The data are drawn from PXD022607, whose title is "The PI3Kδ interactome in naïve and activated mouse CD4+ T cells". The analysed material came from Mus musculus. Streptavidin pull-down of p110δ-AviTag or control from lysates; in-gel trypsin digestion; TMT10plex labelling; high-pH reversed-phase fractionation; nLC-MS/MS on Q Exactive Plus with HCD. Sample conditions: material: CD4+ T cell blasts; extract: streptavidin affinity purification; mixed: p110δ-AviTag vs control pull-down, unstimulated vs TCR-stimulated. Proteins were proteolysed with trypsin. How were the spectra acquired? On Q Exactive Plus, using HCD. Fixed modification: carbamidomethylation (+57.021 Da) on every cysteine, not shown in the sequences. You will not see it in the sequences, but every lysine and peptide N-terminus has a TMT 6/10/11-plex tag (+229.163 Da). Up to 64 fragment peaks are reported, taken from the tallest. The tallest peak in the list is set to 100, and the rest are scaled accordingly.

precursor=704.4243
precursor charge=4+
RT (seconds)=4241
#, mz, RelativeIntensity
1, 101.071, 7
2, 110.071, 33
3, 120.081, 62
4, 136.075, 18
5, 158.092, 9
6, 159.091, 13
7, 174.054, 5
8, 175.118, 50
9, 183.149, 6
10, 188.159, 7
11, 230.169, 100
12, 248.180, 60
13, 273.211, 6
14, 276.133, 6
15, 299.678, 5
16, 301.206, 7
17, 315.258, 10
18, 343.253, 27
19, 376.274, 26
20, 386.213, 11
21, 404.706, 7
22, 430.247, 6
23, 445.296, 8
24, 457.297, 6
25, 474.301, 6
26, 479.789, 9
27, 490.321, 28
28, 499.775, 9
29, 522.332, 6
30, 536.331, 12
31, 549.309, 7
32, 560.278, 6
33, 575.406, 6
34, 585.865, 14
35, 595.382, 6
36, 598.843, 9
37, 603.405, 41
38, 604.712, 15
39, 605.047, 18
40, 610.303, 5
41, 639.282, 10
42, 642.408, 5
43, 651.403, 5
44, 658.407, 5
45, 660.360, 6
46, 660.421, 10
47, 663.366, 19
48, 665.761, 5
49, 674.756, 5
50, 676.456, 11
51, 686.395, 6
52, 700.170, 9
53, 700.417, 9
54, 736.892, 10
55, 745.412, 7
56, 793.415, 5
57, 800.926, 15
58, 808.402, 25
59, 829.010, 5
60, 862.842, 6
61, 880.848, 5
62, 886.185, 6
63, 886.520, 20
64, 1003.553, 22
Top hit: AENGKLVINGKPITIFQER, probability 99%
Mods: only the fixed ones
Molecular formula: C119[13C]12H219N30[15N]3O34
Theoretical neutral mass: 2813.6736 Da
Bonds covered: 9 of 18
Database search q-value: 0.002
Stretches of unproven order: N3-K5, N9-K11, P12-I13, T14-E18
Fragment assignments:
101.071 imm Q
120.081 imm F
158.092 y1-NH3
175.118 y1
230.169 intact tag
273.211 a1
301.206 b1
430.247 b2
479.789 b5++
536.331 b6++
585.865 b7++
604.712 b11+++
605.047 b11+++ iso1
642.408 b8++
674.756 b13+++
700.170 p-NH3++++
700.417 y10-H2O++
793.415 y6
880.848 b18+++
1003.553 y8